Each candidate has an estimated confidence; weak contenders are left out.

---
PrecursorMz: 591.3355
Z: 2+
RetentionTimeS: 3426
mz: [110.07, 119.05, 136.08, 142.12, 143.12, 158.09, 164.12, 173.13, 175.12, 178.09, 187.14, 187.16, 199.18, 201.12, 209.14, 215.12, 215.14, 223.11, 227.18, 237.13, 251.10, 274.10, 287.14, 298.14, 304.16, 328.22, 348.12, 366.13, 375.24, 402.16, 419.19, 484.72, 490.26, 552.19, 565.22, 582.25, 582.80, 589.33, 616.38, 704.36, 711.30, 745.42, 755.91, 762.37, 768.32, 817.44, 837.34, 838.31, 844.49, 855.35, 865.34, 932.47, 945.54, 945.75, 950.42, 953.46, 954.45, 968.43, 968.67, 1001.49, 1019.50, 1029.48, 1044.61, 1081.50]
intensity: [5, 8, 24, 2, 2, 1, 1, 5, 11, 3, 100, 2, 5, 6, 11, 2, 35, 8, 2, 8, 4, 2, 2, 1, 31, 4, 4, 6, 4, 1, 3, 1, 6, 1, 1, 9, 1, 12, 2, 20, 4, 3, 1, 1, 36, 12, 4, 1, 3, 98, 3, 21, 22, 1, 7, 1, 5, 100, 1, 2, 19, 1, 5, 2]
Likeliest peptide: HVTVEVALGTR - good
Mods: none | Molecular formula: C51H88N16O16 | Theoretical neutral mass: 1180.6564 Da | Bond coverage: 6 of 10 | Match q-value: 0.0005
Fragment matches: 175.12 y1 | 616.38 y6 | 745.42 y7 | 844.49 y8 | 945.54 y9 | 1044.61 y10 | 237.13 b2 | 158.09 y1-NH3 | 209.14 a2 | 110.07 immonium H
Looks chimeric with: TLLSGEYDER (2+), giving 215.14 b2 | 304.16 y2 | 328.22 b3 | 419.19 y3 | 582.25 y4 | 711.30 y5 | 768.32 y6 | 855.35 y7 | 968.43 y8

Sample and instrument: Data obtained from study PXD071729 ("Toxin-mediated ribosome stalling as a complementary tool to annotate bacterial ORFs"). Sample species: Mycobacterium tuberculosis H37Rv. enzyme=trypsin. MS used: Orbitrap Eclipse.